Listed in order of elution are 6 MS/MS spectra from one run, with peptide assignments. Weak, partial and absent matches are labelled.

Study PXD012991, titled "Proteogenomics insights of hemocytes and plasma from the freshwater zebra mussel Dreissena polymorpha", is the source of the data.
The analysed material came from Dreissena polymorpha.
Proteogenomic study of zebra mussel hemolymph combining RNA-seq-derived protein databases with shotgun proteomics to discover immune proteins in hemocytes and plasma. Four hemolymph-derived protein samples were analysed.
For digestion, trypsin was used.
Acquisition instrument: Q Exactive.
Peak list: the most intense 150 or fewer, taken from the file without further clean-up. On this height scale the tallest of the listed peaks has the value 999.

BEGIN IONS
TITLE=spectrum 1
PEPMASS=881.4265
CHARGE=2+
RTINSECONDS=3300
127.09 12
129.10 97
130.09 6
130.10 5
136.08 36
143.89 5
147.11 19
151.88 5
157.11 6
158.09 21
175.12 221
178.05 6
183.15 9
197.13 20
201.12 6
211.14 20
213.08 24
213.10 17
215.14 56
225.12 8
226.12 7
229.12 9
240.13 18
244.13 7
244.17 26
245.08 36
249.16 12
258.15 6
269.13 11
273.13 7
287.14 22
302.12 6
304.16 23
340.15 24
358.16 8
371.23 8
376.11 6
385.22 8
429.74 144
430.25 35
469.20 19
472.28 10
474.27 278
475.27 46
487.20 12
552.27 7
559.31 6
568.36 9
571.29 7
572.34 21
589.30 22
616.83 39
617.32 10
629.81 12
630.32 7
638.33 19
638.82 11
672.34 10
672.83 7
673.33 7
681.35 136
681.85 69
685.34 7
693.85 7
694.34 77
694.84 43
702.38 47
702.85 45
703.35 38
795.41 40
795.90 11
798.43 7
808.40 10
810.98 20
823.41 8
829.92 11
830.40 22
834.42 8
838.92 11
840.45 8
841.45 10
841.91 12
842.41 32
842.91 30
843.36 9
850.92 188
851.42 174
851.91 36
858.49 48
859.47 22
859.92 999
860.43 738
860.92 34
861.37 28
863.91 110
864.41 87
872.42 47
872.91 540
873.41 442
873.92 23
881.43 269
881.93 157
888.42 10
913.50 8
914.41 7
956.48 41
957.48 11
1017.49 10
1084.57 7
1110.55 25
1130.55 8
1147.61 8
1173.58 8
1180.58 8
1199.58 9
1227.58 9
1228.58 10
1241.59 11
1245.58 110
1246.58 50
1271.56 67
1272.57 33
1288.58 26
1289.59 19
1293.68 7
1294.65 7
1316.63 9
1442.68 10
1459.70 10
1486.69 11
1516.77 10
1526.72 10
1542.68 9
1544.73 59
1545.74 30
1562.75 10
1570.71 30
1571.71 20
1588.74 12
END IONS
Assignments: y1-H2O (157.11) | y1-NH3 (158.09) | y1 (175.12) | int(LD-CO) (201.12) | a2 (215.14) | b2-H2O (225.12) | int(LD) (229.12) | int(DE) (245.08) | y2-NH3 (287.14) | y2 (304.16) | b3-H2O (340.15) | b3 (358.16) | y3-H2O (385.22) | y7^2 (429.74) | y7^2 M+1 (430.25) | b4-H2O (469.20) | y4 (474.27) | y4 M+1 (475.27) | b4 (487.20) | y5-H2O (571.29) | y5 (589.30) | y10-NH3^2 (629.81) | y10-NH3^2 M+1 (630.32) | y10^2 (638.33) | y11-H2O^2 (693.85) | y11-NH3^2 (694.34) | y11-NH3^2 M+1 (694.84) | y6 (702.38) | y11^2 (702.85) | y11^2 M+1 (703.35) | y13-NH3^2 (808.40) | y7-NH3 (841.45) | y7 (858.49) | precursor-H2O^2 (872.42) | precursor-NH3^2 (872.91) | precursor-NH3^2 M+1 (873.41) | precursor-NH3^2 M+2 (873.92) | precursor^2 (881.43) | precursor^2 M+1 (881.93) | y8-NH3 (956.48) | y8-NH3 M+1 (957.48) | b9 (1173.58) | b10-NH3 (1271.56) | b10-NH3 M+1 (1272.57) | b10 (1288.58) | b10 M+1 (1289.59) | b13-NH3 (1570.71) | b13-NH3 M+1 (1571.71)
Best match: ELDEMK[Carbamyl]DRLDAVER (0.90)
Modifications: carbamylation on K6
Molecular formula: C71H120N22O28S
Backbone bonds with an ion: 8 of 13
Species: Dreissena polymorpha
Residues the ladder does not order: E1-D3, M5-D7, A11-V12

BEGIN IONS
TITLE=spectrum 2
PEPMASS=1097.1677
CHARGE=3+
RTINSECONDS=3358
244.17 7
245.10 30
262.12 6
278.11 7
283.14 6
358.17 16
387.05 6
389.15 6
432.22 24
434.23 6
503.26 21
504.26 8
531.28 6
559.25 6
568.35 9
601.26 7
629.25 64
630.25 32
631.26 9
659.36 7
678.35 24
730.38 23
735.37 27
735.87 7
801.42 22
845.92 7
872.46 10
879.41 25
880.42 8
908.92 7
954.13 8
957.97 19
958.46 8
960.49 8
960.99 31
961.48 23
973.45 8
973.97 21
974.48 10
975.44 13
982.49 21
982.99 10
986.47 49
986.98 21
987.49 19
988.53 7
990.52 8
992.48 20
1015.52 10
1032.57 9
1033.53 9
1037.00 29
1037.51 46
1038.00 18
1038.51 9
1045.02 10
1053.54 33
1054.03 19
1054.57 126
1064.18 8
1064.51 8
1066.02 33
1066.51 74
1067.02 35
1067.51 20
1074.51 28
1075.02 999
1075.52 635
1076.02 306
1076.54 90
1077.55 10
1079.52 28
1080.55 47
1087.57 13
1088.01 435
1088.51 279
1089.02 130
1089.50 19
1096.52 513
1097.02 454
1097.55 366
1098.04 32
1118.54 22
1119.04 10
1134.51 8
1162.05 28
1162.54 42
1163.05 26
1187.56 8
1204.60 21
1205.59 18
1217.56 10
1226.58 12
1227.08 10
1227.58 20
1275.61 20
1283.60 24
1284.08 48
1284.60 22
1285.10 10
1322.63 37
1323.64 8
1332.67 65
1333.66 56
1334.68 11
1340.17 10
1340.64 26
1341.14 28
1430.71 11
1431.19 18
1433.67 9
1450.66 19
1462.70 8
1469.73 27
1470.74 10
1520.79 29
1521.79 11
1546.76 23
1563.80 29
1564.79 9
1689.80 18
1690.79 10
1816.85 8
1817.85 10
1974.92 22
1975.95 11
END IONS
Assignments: b3 (278.11) | y3-NH3 (358.17) | y4 (432.22) | y5 (531.28) | y6 (659.36) | y7 (730.38) | y15^2 (735.37) | y15^2 M+1 (735.87) | y8 (801.42) | y9 (872.46) | y19^2 (957.97) | y20^2 (986.47) | y21^2 (1037.00) | y21^2 M+1 (1037.51) | y21^2 M+2 (1038.00) | y21^2 M+3 (1038.51) | y22^2 (1118.54) | y22^2 M+1 (1119.04) | y23^2 (1162.05) | y12-NH3 (1187.56) | y12 (1204.60) | y24-H2O^2 (1217.56) | y24^2 (1226.58) | y24^2 M+1 (1227.08) | y24^2 M+2 (1227.58) | y25^2 (1283.60) | y14 (1332.67) | y15 (1469.73) | y15 M+1 (1470.74) | y17 (1689.80) | y17 M+1 (1690.79) | y18 (1817.85)
Best match: YGGSPM[Oxidation]LNESYTGPQGYHGAQGFAAAQVGAER picked at isotope +2 (0.75); or YGGSPM[Oxidation]LN[Deamidated]ESYTGPQGYHGAQGFAAAQVGAER picked at isotope +1 (0.10)
Species: Dreissena polymorpha

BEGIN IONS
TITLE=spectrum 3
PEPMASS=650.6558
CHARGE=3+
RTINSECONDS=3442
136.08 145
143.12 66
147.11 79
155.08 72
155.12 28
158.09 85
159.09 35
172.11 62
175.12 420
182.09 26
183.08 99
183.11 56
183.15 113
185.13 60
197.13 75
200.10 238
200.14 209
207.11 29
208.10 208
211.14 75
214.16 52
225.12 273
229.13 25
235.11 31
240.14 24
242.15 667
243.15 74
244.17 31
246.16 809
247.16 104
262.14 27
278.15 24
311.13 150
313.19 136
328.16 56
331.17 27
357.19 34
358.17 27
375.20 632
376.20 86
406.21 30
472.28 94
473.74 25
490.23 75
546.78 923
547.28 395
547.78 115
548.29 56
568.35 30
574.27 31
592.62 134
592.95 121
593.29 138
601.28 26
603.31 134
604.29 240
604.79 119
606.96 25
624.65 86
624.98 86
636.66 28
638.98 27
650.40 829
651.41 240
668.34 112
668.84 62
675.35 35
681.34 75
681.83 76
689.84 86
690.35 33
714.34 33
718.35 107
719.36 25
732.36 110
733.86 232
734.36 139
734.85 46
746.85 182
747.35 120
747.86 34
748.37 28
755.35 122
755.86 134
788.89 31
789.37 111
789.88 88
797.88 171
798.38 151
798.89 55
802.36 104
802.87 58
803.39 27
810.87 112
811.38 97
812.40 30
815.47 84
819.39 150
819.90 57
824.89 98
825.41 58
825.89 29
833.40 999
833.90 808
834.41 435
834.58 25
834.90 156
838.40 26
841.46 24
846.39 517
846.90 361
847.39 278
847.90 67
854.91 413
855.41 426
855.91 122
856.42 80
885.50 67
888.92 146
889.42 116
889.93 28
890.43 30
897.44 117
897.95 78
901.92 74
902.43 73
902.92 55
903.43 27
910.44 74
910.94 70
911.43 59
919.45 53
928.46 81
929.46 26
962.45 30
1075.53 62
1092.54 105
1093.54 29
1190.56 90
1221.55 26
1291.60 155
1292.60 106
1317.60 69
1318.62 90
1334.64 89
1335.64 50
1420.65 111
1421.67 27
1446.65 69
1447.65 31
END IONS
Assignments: y1-NH3 (158.09) | int(QA-CO) (172.11) | y1 (175.12) | int(QA) (200.10) | a2 (214.16) | b2-NH3 (225.12) | y2-NH3 (229.13) | b2 (242.15) | b2 M+1 (243.15) | y2 (246.16) | y2 M+1 (247.16) | b3 (313.19) | int(QAQ) (328.16) | y3-H2O (357.19) | y3-NH3 (358.17) | y3 (375.20) | y3 M+1 (376.20) | y4 (490.23) | y9^2 (546.78) | y9^2 M+1 (547.28) | y9^2 M+2 (547.78) | y5 (603.31) | y10^2 (604.29) | y10^2 M+1 (604.79) | y11^2 (689.84) | y11^2 M+1 (690.35) | y6-H2O (714.34) | y6 (732.36) | y12-NH3^2 (746.85) | y12-NH3^2 M+1 (747.35) | y12^2 (755.35) | y13-NH3^2 (810.87) | y13^2 (819.39) | y14-NH3^2 (846.39) | y14-NH3^2 M+1 (846.90) | y14-NH3^2 M+2 (847.39) | y14-NH3^2 M+3 (847.90) | y14^2 (854.91) | y14^2 M+1 (855.41) | y14^2 M+2 (855.91) | y8-NH3 (928.46) | y8-NH3 M+1 (929.46) | y9-NH3 (1075.53) | y9 (1092.54) | y9 M+1 (1093.54) | y10-NH3 (1190.56)
Best match: LQAQMK[Carbamyl]DFGRELDEAR (0.85)
Modifications: carbamylation on K6
Molecular formula: C81H132N26O28S
Backbone bonds with an ion: 12 of 15
Species: Dreissena polymorpha
Residues the ladder does not order: L1-Q2, F8-R10

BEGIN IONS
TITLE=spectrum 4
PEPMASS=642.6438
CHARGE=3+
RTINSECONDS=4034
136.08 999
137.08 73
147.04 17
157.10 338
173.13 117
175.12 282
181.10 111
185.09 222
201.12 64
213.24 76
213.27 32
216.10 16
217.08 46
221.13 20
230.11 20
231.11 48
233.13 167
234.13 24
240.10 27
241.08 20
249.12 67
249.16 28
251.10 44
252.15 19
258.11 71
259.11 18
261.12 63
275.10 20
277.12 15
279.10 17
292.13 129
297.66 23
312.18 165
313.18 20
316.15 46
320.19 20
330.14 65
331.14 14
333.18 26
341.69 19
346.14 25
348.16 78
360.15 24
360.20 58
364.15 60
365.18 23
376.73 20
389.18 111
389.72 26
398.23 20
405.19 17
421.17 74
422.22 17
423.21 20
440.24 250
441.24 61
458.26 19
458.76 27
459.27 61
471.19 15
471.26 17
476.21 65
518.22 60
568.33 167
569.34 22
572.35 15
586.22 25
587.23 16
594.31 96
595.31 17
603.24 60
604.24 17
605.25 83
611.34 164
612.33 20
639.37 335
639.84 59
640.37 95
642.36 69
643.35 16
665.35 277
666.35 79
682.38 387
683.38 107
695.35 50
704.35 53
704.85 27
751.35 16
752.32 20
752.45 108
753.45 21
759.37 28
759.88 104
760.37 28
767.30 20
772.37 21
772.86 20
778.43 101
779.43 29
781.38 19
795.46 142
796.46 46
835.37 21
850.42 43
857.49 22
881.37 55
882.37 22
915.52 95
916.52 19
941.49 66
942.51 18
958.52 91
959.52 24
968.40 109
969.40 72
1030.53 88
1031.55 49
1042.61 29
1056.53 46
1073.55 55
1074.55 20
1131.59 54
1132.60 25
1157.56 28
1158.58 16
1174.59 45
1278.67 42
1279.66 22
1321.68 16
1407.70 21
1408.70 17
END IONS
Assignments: none made
Best match: no peptide assigned

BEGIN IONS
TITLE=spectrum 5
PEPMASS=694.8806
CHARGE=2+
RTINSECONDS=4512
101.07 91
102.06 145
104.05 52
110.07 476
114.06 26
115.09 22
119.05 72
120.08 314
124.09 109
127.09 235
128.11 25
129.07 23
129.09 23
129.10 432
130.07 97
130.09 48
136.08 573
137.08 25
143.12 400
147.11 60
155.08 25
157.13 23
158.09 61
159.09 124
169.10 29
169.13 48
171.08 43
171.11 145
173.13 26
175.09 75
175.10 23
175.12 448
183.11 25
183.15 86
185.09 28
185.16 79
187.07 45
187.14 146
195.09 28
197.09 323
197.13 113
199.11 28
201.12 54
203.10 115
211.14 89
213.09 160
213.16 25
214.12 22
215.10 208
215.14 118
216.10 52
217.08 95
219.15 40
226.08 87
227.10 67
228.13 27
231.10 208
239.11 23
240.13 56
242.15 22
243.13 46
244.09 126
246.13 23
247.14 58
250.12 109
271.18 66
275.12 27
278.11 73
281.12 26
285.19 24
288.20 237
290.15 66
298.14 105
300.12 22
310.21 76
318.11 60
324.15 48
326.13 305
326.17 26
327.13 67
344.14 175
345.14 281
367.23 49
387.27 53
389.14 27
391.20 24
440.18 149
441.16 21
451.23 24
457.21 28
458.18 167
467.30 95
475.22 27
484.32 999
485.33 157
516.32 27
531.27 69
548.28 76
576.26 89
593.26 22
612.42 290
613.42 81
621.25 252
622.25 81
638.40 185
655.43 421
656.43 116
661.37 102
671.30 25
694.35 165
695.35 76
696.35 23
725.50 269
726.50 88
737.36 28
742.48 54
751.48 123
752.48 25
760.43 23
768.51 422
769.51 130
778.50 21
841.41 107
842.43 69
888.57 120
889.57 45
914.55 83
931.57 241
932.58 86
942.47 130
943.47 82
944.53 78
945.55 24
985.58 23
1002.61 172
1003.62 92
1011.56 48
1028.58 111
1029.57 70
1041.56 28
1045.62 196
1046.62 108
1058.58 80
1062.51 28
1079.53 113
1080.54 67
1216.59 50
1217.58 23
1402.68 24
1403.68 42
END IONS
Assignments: imm. E (102.06) | y1-NH3 (158.09) | y1 (175.12) | b2 (217.08) | y2-NH3 (271.18) | y2 (288.20) | y3 (387.27) | y4 (516.32) | y6 (742.48) | y9-NH3 (1041.56) | y9 (1058.58)
Best match: TDLNSDLIEVIR picked at isotope +1 (0.90)
Modifications: none
Molecular formula: C59H102N16O22
Backbone bonds with an ion: 7 of 11
Species: Dreissena polymorpha
Residues the ladder does not order: T1-D2, N4-D6

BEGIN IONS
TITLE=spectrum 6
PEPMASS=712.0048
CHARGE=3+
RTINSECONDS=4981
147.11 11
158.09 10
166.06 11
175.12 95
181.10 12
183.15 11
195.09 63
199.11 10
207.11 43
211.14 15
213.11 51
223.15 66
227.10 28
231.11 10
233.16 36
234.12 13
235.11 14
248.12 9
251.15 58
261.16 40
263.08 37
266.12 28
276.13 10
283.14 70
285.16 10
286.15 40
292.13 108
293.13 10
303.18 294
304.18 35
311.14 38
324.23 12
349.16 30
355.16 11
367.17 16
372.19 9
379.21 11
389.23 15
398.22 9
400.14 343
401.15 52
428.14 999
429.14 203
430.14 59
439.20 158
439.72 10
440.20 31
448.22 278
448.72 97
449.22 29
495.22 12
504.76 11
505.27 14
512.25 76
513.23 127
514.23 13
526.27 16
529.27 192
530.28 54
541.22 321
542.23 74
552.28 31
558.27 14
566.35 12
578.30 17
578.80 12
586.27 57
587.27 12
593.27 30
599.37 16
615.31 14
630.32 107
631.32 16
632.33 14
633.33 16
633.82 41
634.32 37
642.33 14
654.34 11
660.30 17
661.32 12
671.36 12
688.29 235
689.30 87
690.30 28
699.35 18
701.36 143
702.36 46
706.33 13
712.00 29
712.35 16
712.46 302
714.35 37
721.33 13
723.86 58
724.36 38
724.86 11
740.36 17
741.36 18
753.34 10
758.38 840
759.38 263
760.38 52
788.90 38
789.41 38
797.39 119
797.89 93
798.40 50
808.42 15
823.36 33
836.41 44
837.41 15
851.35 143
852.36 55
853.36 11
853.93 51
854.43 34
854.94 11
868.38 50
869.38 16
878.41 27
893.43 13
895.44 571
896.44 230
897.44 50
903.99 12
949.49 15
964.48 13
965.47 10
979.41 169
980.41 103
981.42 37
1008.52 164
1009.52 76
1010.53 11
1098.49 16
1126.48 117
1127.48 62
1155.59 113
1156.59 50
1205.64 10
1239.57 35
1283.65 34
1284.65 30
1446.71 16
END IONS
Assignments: y1-NH3 (158.09) | y1 (175.12) | int(TP-H2O) (181.10) | int(HG) (195.09) | int(TP) (199.11) | int(HI-CO) (223.15) | int(PE) (227.10) | int(IF-CO) (233.16) | int(HI) (251.15) | int(IF) (261.16) | a2 (263.08) | int(HGA) (266.12) | int(QF) (276.13) | int(FY-CO) (283.14) | y2-NH3 (286.15) | int(YQ) (292.13) | int(YQ) M+1 (293.13) | y2 (303.18) | y2 M+1 (304.18) | int(FY) (311.14) | int(PEQ) (355.16) | int(HGAT) (367.17) | int(FHI) (398.22) | a3 (400.14) | a3 M+1 (401.15) | b3 (428.14) | b3 M+1 (429.14) | int(FYQ) (439.20) | int(FYQ) M+1 (440.20) | y8^2 (448.22) | y8^2 M+1 (448.72) | y8^2 M+2 (449.22) | y9^2 (504.76) | y4-NH3 (512.25) | a4 (513.23) | a4 M+1 (514.23) | int(QFLH) (526.27) | y4 (529.27) | y4 M+1 (530.28) | b4 (541.22) | b4 M+1 (542.23) | int(IFYQ) (552.28) | y10^2 (578.30) | y10^2 M+1 (578.80) | int(FYQF) (586.27) | int(FYQF) M+1 (587.27) | y15^3 (615.31) | y5 (630.32) | y11-H2O^2 (633.33) | y11-NH3^2 (633.82) | y11-NH3^2 M+1 (634.32) | y11^2 (642.33) | a5 (660.30) | b5 (688.29) | y6 (701.36) | y6 M+1 (702.36) | precursor-NH3^3 (706.33) | precursor^3 (712.00) | y12^2 (723.86) | y12^2 M+1 (724.36) | y12^2 M+2 (724.86) | y7-H2O (740.36) | y7-NH3 (741.36) | y7 (758.38) | y7 M+1 (759.38) | y7 M+2 (760.38) | y13^2 (797.39) | y13^2 M+1 (797.89) | y13^2 M+2 (798.40) | a6 (823.36) | b6 (851.35) | b6 M+1 (852.36) | b6 M+2 (853.36) | y14^2 (853.93) | y14^2 M+1 (854.43) | y8-NH3 (878.41) | y8 (895.44) | y8 M+1 (896.44) | y8 M+2 (897.44) | b7 (979.41) | b7 M+1 (980.41) | b7 M+2 (981.42) | y9 (1008.52) | y9 M+1 (1009.52) | a8 (1098.49) | b8 (1126.48) | b8 M+1 (1127.48) | y10 (1155.59) | y10 M+1 (1156.59) | b9 (1239.57) | y11 (1283.65) | y11 M+1 (1284.65) | y12 (1446.71)
Best match: C[Pyro-carbamidomethyl]FHIFYQFLHGATPEQR (0.70)